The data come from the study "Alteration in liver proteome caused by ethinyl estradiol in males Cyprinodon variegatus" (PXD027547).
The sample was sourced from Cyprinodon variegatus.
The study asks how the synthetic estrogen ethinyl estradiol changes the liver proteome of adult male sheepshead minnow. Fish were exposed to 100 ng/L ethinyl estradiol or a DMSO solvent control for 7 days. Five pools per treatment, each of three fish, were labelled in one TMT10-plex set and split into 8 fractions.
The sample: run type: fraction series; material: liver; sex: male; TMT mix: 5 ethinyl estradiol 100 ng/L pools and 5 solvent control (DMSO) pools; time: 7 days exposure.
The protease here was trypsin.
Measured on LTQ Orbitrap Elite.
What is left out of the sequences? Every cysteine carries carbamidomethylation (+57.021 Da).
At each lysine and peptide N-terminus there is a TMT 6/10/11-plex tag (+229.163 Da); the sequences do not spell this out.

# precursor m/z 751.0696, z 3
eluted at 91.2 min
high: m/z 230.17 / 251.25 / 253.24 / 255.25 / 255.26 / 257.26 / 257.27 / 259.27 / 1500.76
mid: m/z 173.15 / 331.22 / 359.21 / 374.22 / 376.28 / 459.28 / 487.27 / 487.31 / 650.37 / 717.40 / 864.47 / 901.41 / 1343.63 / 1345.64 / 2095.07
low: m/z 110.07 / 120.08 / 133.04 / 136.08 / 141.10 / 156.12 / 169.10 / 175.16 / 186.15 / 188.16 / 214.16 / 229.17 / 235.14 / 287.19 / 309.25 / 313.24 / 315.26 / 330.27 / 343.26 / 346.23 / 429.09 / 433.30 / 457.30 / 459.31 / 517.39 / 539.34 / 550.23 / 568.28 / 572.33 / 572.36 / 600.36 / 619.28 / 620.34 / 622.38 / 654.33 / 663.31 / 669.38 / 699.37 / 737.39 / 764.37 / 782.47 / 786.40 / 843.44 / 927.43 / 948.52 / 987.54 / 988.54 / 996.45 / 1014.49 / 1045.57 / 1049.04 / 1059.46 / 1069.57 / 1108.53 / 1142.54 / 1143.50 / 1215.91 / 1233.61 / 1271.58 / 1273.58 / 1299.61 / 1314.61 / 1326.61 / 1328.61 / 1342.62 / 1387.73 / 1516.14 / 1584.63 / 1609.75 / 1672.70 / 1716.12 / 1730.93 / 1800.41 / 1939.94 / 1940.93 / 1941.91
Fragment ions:
376.28,y1
539.34,y2
699.37,y3
786.40,y4
572.33,y5²⁺
1387.73,y7
287.19,b1
374.22,b2
487.31,b3
650.37,b4
864.47,b6
1108.53,b8
346.23,a2
459.31,a3
622.38,a4
133.04,imm(C(cam))
136.08,imm(Y)
230.17,cleaved tag
Matches:
1) GSIYVDEDKSCYK [strong]
PTMs: only the fixed ones
Calculated mass: 2250.1811 Da
Share of listed intensity explained: 14%
Bonds covered: 10 of 12
Source protein: Prostamide/prostaglandin F synthase (A0A3Q2E1X1)
Location: 89-101
Protein's organism: Cyprinodon variegatus
Measured neutral mass: 2250.187 Da
Stretches of unproven order: V5-D6, E7-D8